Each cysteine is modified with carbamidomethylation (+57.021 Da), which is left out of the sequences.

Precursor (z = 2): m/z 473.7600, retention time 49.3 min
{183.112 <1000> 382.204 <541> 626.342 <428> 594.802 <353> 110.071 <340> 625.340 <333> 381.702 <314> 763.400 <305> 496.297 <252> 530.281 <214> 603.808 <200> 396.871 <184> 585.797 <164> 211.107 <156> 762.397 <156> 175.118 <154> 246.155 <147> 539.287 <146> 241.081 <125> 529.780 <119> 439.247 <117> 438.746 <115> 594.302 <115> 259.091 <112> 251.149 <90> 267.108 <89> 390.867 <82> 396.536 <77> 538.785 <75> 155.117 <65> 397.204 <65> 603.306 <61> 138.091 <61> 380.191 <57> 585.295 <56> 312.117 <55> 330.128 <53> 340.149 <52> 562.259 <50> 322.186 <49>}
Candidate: ALHQ[+0.9840]LHAR - 90%
Backbone bonds with an ion: 5 of 7
Protein match: 26S proteasome non-ATPase regulatory subunit 9 (PSMD9, O00233)
Protein positions: 96-103
Observed mass: 945.505 Da
Residues the ladder does not order: A1-L2, L5-H6
Peak labels: 110.071 = imm. H, 175.118 = y1, 246.155 = y2, 322.186 = b3, 380.191 = int. LHQ[+0.9840], 381.702 = y6++, 496.297 = y4, 625.340 = y5, 762.397 = y6

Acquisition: Source species: Homo sapiens. Tandem mass spectra were obtained by HCD.